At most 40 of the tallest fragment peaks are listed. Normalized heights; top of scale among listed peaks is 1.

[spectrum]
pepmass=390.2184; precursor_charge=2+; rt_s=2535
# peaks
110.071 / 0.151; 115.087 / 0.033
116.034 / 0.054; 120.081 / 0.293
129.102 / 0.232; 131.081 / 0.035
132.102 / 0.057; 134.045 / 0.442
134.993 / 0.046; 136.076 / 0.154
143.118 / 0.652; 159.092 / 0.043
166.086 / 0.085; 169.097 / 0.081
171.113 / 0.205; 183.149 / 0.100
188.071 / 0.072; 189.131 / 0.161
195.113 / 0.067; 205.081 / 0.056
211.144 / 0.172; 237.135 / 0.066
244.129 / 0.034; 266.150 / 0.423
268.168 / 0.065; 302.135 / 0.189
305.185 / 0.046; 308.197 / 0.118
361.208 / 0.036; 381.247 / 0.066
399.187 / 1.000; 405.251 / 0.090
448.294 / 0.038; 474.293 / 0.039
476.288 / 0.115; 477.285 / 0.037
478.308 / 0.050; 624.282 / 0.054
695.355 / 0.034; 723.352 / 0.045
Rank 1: AVPLPPAD, high, 99%
Molecular formula: C36H58N8O11; Theoretical neutral mass: 778.4225 Da; Mass error: -0.3 ppm; Organism: Homo sapiens; Neutral mass: 778.422 Da; Order not fixed by the main ion series: A1-V2
Peak annotations: 116.03 [y_1-H2O]; 134.05 [y_1]; 143.12 [a_2]; 169.10 [internal PA]; 171.11 [b_2]; 183.15 [internal PL-CO]; 195.11 [internal PP]; 205.08 [y_2]; 211.14 [internal PL]; 266.15 [internal PPA]; 268.17 [b_3]; 302.14 [y_3]; 308.20 [internal PLP]; 381.25 [b_4]; 399.19 [y_4]; 405.25 [internal PLPP]; 476.29 [internal PLPPA]; 478.31 [b_5]

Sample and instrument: Organisms in this study: Escherichia coli and Homo sapiens. Recorded for this sample: strain: A549; material: cells. Note that the peptides were measured with no protease digestion. Instrument: Orbitrap Exploris 480 (fragmentation by HCD).